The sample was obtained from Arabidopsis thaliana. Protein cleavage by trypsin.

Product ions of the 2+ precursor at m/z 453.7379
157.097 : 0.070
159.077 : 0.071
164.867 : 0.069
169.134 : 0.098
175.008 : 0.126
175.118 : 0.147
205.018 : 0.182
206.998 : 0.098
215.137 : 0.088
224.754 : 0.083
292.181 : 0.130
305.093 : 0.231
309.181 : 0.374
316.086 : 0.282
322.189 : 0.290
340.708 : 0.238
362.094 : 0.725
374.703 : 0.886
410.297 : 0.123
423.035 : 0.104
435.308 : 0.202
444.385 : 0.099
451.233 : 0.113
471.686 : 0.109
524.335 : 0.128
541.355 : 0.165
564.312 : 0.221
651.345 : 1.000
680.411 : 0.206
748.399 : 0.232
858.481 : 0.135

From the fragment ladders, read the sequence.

Precursor m/z 453.7379 at 2+ works out to 905.461 Da neutral mass.

The y ions, taken from the C-terminus, build up from water plus a proton (19.018):
y1 175.118: +156.100 = R
y2 322.189: +147.071 = F
y3 451.233: +129.044 = E
y4 564.312: +113.079 = L/I
y5 651.345: +87.033 = S
y6 748.399: +97.054 = P
From the last y ion to the intact peptide (MH+): 158.07 = a gap consistent with A + S, or G + T

What the steps support is <158.07>PSLEFR; they leave the rest open. I and L are not distinguished.

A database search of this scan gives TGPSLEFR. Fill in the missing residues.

TG weighs 158.069, for the gap of 158.07.
The peptide's calculated mass is 905.461 Da.

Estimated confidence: 99%
Fragment matches: {"y1": 175.118, "y2": 322.189, "y3": 451.233, "y4": 564.312, "y5": 651.345, "y6": 748.399, "y6++": 374.703, "b2": 159.077}